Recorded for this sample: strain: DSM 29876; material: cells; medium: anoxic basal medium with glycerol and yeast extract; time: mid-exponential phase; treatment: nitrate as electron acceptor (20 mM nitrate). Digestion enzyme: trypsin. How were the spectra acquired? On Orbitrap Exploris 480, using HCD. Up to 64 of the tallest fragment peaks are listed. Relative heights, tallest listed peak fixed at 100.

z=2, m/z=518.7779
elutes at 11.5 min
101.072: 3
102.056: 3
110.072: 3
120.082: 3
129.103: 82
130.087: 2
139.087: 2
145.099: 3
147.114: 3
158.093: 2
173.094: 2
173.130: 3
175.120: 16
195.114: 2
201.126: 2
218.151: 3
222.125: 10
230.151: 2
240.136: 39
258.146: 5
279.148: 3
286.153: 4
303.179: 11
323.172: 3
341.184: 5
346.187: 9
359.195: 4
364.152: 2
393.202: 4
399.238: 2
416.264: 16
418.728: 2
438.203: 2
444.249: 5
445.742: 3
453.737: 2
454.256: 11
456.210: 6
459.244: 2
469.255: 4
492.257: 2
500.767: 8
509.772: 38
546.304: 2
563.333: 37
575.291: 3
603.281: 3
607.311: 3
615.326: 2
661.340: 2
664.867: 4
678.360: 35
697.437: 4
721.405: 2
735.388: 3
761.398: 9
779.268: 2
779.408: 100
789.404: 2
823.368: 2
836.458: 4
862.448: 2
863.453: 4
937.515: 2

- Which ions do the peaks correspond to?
  - y(1), 175.120
- y(2), 303.179
- y(3), 416.264
- y(4), 563.333
- y(5), 678.360
- y(6), 779.408
- y(7)^2+, 454.256
- b(2), 258.146
- b(3), 359.195
- y(1)-17, 158.093
- y(2)-17, 286.153
- y(3)-17, 399.238
- y(4)-17, 546.304
- y(5)-17, 661.340
- y(6)-18, 761.398
- y(7)-17^2+, 445.742
- b(2)-18, 240.136
- b(3)-18, 341.184
- b(4)-18, 456.210
- b(5)-18, 603.281
- a(1), 102.056
- a(2), 230.151
- parent-18^2+, 509.772
- internal TDF, 364.152
- imm. Q, 101.072
- imm. F, 120.082

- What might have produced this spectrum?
  EKTDFLQR
How sure: secure

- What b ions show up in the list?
  b2 and b3.